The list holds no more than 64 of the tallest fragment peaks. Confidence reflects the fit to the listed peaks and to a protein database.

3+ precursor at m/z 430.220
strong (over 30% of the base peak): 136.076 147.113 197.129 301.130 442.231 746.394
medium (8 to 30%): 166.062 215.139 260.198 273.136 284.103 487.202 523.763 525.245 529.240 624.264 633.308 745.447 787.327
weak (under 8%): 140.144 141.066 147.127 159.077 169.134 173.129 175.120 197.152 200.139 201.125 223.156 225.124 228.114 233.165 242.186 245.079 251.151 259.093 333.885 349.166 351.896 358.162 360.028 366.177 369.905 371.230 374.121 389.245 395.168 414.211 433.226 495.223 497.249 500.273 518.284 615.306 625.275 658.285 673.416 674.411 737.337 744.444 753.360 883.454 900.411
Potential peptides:
- EIYHIDEEIK, near certain, 99%
Chemical formula: C58H89N13O20
Theoretical neutral mass: 1287.6347 Da
Bonds covered: 8 of 9
Order taken from the database: E1-I2
Assignments:
Imm-Y	136.08
y1	147.11
a2	215.14
internal HI-CO	223.16
b2-H2O	225.12
y2-H2O	242.19
internal DE	245.08
internal HI	251.15
internal EE	259.09
y2	260.20
internal YH-CO	273.14
internal YH	301.13
internal IDE	358.16
internal HID	366.18
y3-H2O	371.23
internal DEE	374.12
internal IYH	414.21
y7-H2O^2+	433.23
y7^2+	442.23
internal IDEE	487.20
internal HIDE	495.22
y4-H2O	500.27
y4	518.28
y8^2+	523.76
b4-H2O	525.25
internal YHID	529.24
y5-H2O	615.31
y5	633.31
y6	746.39
b6-H2O	753.36
y7	883.45
b7	900.41

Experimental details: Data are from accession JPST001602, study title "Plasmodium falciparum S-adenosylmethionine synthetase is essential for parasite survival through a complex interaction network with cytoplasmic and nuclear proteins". Conditions of this sample: organism: Plasmodium falciparum; strain: NF54; extract: streptavidin pull-down of biotinylated proteins; method: nanoLC-MS/MS Orbitrap Exploris 480 DDA positive mode. Protease for the digest: trypsin. Fragment ions were generated by HCD.